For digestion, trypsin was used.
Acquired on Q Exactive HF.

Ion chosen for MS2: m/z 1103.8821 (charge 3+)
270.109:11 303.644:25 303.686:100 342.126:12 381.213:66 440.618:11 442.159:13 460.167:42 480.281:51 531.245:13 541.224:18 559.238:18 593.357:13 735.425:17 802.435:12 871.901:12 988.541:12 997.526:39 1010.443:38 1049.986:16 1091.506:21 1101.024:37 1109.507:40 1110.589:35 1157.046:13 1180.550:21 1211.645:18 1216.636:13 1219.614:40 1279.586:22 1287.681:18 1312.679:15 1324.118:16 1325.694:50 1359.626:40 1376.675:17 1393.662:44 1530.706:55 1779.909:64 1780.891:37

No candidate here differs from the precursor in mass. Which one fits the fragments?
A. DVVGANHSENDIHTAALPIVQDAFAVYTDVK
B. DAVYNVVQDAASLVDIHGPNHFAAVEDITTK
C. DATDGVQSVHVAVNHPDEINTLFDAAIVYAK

C fits best. b and y ions matched in the spectrum: 0 for A, 0 for B and 18 for C.

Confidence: firm, 99%
Assignments: 381.213 y3 | 480.281 y4 | 593.357 y5 | 735.425 y7 | 997.526 y9 | 1110.589 y10 | 1211.645 y11 | 1325.694 y12 | 1779.909 y16 | 460.167 b5 | 559.238 b6 | 1010.443 b10 | 1109.507 b11 | 1180.550 b12 | 1393.662 b14 | 1530.706 b15 | 871.901 b17^2 | 1049.986 b20^2 | 1157.046 b22^2 | 270.109 b3-H2O | 442.159 b5-H2O | 541.224 b6-H2O | 1091.506 b11-H2O | 1279.586 b24-NH3^2 | 342.126 int. PDE